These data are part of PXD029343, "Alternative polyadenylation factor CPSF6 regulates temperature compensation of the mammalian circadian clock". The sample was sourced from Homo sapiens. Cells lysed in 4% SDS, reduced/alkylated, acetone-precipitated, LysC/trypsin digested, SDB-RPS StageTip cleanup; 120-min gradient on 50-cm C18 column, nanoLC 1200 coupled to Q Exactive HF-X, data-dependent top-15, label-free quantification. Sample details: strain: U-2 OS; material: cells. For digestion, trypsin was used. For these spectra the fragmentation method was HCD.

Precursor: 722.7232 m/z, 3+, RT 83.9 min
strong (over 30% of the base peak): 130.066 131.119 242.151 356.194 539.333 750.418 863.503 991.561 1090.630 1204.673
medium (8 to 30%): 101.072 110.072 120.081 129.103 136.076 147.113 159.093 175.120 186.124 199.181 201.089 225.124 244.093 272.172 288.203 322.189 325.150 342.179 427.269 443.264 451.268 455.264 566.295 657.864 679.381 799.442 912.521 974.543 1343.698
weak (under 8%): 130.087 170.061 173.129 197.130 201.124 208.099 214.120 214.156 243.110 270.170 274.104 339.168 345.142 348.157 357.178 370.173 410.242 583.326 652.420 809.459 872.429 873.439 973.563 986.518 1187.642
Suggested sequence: LLQFHVATM[+15.9949]VDNELPGLPR
Estimated confidence: fair, 70%
Close rivals: LQLFHVATM[+15.9949]VDNELPGLPR (speculative, 20%)
These differ by one swap of neighbours.
Precursor neutral mass: 2165.148 Da
Ions assigned, assuming the first: immonium Q (101.07) | immonium H (110.07) | immonium F (120.08) | y1 (175.12) | a2 (199.18) | y5^2 (270.17) | y2 (272.17) | y5 (539.33) | y6 (652.42) | b7 (809.46)
Another precursor seems to contribute: LQNVQIALDYLR, charge 2, m/z 723.42; its peaks: b2 (242.15) | y2 (288.20) | b3 (356.19) | y3 (451.27) | b4 (455.26) | y4 (566.30) | b5 (583.33) | y5 (679.38) | y6 (750.42) | y7 (863.50) | y8 (991.56) | y9 (1090.63) | y10 (1204.67)